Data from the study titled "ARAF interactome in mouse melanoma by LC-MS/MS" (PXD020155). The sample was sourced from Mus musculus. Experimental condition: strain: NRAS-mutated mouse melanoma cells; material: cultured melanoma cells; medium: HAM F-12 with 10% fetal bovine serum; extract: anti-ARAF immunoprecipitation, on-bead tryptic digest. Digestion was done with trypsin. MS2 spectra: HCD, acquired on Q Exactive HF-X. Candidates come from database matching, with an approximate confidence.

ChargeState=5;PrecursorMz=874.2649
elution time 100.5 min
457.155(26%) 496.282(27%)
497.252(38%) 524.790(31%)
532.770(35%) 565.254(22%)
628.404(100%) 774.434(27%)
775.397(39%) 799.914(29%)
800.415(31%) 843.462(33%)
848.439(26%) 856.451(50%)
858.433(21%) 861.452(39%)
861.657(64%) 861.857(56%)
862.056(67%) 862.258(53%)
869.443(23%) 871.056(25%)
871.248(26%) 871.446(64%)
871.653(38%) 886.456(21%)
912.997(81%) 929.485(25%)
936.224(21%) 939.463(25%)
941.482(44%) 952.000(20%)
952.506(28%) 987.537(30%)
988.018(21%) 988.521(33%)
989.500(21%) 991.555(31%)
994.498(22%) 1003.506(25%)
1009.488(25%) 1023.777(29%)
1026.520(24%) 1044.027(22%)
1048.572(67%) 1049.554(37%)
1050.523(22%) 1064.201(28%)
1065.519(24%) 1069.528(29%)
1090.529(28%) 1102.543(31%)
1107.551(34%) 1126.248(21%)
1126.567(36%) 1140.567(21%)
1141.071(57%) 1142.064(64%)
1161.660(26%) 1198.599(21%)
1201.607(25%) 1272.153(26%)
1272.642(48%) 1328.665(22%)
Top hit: RM(ox)NFPIFAALLGNHILPDEDLAAFHWSLLGPEHPLASLK
Conf.: probable
Monoisotopic mass: 4366.2725 Da
Precursor error: +3.6 ppm
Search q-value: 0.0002
From protein: Constitutive coactivator of PPAR-gamma-like protein 2 (Fam120c, Q8C3F2)
Residues: 301-339
Protein's organism: Mus musculus
Neutral mass: 4366.288 Da
Interpreted peaks:
628.404	y6
991.555	y9
496.282	y9^2
1048.572	y10
524.790	y10^2
1161.660	y11
774.434	y14^2
952.000	y17^2
987.537	y18^2
1272.153	y23^2
848.439	y23^3
1026.520	y28^3
565.254	b4
775.397	b6
497.252	b8^2
532.770	b9^2
799.914	b14^2
856.451	b15^2
912.997	b16^2
1141.071	b20^2
1069.528	b28^3
1126.248	b30^3
1201.607	b32^3
952.506	b17-18^2
457.155	int(PDED)
800.415	b14^2 iso1